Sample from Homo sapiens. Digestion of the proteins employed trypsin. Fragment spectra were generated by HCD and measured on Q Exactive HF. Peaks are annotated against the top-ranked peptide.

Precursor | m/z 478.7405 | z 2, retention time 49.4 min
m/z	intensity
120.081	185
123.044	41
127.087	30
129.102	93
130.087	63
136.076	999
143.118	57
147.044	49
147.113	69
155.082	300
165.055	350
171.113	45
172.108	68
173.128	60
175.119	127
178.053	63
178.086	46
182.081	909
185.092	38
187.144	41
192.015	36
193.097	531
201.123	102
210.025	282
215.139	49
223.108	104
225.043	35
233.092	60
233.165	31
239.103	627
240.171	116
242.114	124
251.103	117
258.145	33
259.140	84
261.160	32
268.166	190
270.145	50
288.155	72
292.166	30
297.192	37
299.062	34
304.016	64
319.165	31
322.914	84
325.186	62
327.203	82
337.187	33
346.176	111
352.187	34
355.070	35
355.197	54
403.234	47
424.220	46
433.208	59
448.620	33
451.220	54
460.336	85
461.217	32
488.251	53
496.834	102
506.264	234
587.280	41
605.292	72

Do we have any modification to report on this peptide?
No, none.

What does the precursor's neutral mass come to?
955.466 Da. Working: subtract the proton mass 1.00728 from the m/z, then multiply by 2.

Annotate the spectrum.
y1 +Y 182.081; y2 +G 239.103; y3 +I 352.187; y5 +PG 506.264; b2 +YS 251.103; b4 +LS 451.220; b6 +PG 605.292; b2-H2O 233.092; b3-H2O 346.176; b4-H2O 433.208; b6-H2O 587.280; a2 223.108; int(PG-CO) 127.087; int(GI-CO) 143.118; int(PG) 155.082; int(GI) 171.113; int(SL-CO) 173.128; int(SP) 185.092; int(SL) 201.123; int(SPG) 242.114; int(PGI) 268.166; int(SLS-H2O) 270.145; int(SLS) 288.155; int(PGIG) 325.186; int(LSPG) 355.197; immonium Y 136.076

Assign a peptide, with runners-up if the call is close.
YSLSPGIGY
ID confidence: 99%

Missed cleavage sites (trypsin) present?
Count: 0.